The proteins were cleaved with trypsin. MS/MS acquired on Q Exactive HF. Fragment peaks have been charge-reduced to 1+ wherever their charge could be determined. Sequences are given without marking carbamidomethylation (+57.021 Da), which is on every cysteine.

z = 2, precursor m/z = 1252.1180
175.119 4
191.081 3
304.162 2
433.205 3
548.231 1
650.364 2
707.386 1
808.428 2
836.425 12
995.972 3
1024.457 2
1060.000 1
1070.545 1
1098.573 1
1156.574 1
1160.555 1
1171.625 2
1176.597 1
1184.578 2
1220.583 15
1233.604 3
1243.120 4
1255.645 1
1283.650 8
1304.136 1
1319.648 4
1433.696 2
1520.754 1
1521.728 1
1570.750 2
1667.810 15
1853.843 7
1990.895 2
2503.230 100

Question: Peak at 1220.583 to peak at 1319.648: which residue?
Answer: They sit 99.065 apart, and that matches valine (V) (residue mass 99.068).

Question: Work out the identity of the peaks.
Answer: 175.119 y1, 304.162 y2, 433.205 y3, 548.231 y4, 1024.457 y8, 1220.583 y10, 1319.648 y11, 1433.696 y12, 1570.750 y13, 1667.810 y14, 1853.843 y16, 995.972 y17(2+), 1060.000 y19(2+), 650.364 b7, 707.386 b8, 836.425 b9, 1070.545 b11, 1184.578 b12, 1283.650 b13, 808.428 a9, 1243.120 precursor-H2O(2+), 2503.230 precursor

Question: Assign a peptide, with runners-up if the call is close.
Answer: LATVGAHGEPHNVPVSFEIDEER
Match confidence: very high